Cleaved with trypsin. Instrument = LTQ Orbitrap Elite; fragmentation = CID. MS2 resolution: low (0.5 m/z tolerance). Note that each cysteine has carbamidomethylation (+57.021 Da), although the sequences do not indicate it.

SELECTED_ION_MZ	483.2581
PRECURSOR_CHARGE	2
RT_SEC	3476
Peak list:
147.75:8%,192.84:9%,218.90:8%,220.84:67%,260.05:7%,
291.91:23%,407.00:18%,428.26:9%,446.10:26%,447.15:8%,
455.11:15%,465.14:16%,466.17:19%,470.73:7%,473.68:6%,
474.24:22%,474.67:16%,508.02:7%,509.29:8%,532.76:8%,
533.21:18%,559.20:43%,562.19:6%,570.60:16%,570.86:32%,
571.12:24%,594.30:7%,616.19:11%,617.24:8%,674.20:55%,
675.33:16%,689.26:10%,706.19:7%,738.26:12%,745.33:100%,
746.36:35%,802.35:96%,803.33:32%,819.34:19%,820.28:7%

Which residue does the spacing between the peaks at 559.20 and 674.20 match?
Difference 115.00, in line with aspartate (D) (residue mass 115.03).

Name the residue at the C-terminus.
Lysine, symbol K.

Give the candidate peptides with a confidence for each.
YGADIWLK (confidence 0.99)

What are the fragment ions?
y2 +LK (260.05) | y3 +W (446.10) | y4 +I (559.20) | y5 +D (674.20) | y6 +A (745.33) | y7 +G (802.35) | b2 +YG (220.84) | b3 +A (291.91) | b4 +D (407.00) | b6 +IW (706.19) | b7 +L (819.34) | y3-H2O (428.26) | a2 (192.84) | prec-H2O^2+ (474.24) | y3 isotope (447.15) | y5 isotope (675.33) | y6 isotope (746.36) | y7 isotope (803.33) | b7 isotope (820.28)

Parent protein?
L-threonine dehydratase (ilvA, A0A154I9V9, Rhizobium leguminosarum), residues 32 to 39; it is shared, with other genes numbering 1.

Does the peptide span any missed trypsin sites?
Missed sites: 0.

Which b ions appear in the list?
b2, b3, b4, b6 and b7.